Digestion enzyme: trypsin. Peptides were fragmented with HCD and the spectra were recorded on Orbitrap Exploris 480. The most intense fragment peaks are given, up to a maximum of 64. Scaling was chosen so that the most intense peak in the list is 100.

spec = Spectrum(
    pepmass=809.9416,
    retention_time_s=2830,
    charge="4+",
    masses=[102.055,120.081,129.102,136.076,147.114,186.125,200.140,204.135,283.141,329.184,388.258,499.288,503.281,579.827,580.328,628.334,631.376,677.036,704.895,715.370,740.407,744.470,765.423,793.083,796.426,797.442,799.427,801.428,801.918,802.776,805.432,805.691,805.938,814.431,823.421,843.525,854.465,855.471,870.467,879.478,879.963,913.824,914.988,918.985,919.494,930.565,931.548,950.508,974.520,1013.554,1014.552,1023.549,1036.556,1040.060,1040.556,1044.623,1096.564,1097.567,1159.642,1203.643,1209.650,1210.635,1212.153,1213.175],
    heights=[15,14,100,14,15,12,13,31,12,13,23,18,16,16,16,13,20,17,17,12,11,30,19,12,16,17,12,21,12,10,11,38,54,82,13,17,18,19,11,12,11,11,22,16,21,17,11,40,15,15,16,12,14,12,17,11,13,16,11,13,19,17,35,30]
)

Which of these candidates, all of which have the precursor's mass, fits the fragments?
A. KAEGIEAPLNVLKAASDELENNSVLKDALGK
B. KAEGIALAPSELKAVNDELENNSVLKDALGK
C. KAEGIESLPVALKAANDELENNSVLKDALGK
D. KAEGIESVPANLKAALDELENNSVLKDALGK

Candidate D. Matched b and y ions per candidate: 23 for A, 19 for B, 23 for C and 30 for D.

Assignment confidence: confident
Marked peaks: 129.10 (y1-H2O); 814.43 (b8); 805.94 (prec-NH3++++ iso1); 950.51 (y18++); 805.69 (prec-NH3++++); 1212.15 (y23++); 204.14 (y2); 744.47 (y7); 388.26 (y4); 914.99 (y17++); 919.49 (b18++ iso1); 631.38 (y6); 1209.65 (b12); 765.42 (y14++); 499.29 (b5); 854.47 (b17++); 704.90 (b14++); 1040.56 (b20++ iso1); 930.57 (y9); 843.53 (y8); 918.99 (b18++); 580.33 (y11++ iso1); 1097.57 (b11 iso1); 579.83 (y11++); 503.28 (y5); 796.43 (b8-H2O); 1014.55 (y19++); 102.06 (imm E); 147.11 (y1); 329.18 (b3); 628.33 (b6); 1203.64 (y23-NH3++); 1096.56 (b11); 200.14 (b2); 186.13 (y2-H2O); 1040.06 (b20++); 283.14 (internal PAN); 879.48 (y16++); 715.37 (b7); 805.43 (prec-H2O++++); 870.47 (y25+++); 1044.62 (y10); 740.41 (b15++)